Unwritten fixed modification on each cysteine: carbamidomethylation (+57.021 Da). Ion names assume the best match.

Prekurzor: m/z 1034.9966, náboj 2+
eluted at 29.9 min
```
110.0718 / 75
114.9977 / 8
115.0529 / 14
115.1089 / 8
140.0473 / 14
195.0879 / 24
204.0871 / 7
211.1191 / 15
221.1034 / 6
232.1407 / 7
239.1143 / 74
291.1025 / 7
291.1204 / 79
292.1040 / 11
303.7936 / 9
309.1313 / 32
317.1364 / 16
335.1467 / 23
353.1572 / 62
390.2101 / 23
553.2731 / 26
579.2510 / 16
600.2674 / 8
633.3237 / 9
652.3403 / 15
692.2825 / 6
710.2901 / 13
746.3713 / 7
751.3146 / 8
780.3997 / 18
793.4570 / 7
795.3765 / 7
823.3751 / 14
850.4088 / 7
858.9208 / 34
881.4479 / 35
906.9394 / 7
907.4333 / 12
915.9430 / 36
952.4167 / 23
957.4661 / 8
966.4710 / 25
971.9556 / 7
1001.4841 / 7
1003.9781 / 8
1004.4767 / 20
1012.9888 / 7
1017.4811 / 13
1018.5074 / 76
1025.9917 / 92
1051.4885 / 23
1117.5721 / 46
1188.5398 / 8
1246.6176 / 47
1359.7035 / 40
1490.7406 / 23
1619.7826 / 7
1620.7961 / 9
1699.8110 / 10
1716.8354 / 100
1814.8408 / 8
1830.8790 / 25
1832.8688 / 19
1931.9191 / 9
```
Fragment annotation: 232.14 y2+ +GR; 390.21 y4+ +GT; 553.27 y5+ +Y; 652.34 y6+ +V; 780.40 y7+ +Q; 881.45 y8+ +T; 1018.51 y9+ +H; 1117.57 y10+ +V; 1246.62 y11+ +E; 1359.70 y12+ +L; 1490.74 y13+ +M; 1619.78 y14+ +E; 1716.84 y15+ +P; 858.92 y15++; 1830.88 y16+ +N; 915.94 y16++; 1931.92 y17+ +T; 966.47 y17++; 239.11 b2+ +HT; 353.16 b3+ +N; 579.25 b5+ +PE; 710.29 b6+ +M; 823.38 b7+ +L; 952.42 b8+ +E; 1051.49 b9+ +V; 1188.54 b10+ +H; 1001.48 y9-NH3+; 1699.81 y15-NH3+; 850.41 y15-NH3++; 906.94 y16-H2O++; 907.43 y16-NH3++; 957.47 y17-H2O++; 221.10 b2-H2O+; 335.15 b3-H2O+; 692.28 b6-H2O+; 211.12 a2+; 795.38 a7+; 1025.99 precursor-H2O++; 600.27 internal-PEMLE; 110.07 H immonium; 1620.80 y14+ isotope
First choice: HTNPEMLEVHTQVYGTGR
Confidence: 99%
Chemical formula: C88H137N27O29S
Monoisotopic mass: 2067.9796 Da
Precursor mass error: -0.5 ppm
Explained intensity: 77%
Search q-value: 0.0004
Protein: Uncharacterized protein LOC116290232 (LOC116290232, A0A6P8H9G2)
Residues: 159-176
Cleavage: one end was not made by the enzyme
Residues the ladder does not order: G15-T16, G17-R18

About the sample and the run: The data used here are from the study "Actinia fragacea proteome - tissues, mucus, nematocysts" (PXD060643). Sample origin: Actinia fragacea. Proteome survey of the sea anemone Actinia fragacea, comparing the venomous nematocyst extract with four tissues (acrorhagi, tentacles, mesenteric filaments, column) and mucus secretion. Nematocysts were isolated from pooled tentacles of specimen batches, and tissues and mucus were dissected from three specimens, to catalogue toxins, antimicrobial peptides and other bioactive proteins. Experimental condition: extract: SDT buffer protein extract, trypsin digest. Protein digestion was performed with trypsin. The instrument in this experiment was Q Exactive HF; ions were fragmented by HCD.